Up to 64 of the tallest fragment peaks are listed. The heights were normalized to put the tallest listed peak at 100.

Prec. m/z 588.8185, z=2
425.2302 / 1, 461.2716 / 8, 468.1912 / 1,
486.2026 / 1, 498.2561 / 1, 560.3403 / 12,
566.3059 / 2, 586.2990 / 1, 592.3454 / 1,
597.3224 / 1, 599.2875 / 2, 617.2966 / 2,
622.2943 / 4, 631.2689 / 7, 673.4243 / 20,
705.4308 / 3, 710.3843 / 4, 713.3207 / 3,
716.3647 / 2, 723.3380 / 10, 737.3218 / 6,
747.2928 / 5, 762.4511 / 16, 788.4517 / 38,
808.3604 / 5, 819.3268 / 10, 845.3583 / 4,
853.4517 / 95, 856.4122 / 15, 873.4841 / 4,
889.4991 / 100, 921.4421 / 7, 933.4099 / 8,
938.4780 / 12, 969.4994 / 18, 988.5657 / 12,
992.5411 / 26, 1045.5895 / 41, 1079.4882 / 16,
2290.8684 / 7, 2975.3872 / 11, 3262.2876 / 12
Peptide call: MGVTDIVSVQK 99%
Modified residues: none
Mass error: +0.4 ppm
Intensity explained: 43%
Protein: Electron transfer protein (prdC, Q17ZZ2)
Residues: 339-349
Observed mass: 1175.622 Da
What each peak is:
461.2716 y4
560.3403 y5
673.4243 y6
788.4517 y7
889.4991 y8
988.5657 y9
1045.5895 y10
617.2966 b6
716.3647 b7
486.2026 b5-H2O
599.2875 b6-H2O

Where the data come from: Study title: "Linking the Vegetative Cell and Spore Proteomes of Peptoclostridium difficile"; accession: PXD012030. Organism of origin: Clostridioides difficile 630. Sample details: strain: 630; method: 15N metabolic labelling; ZIC-HILIC fractionation; nanoLC FT-ICR MS/MS. Enzyme: trypsin.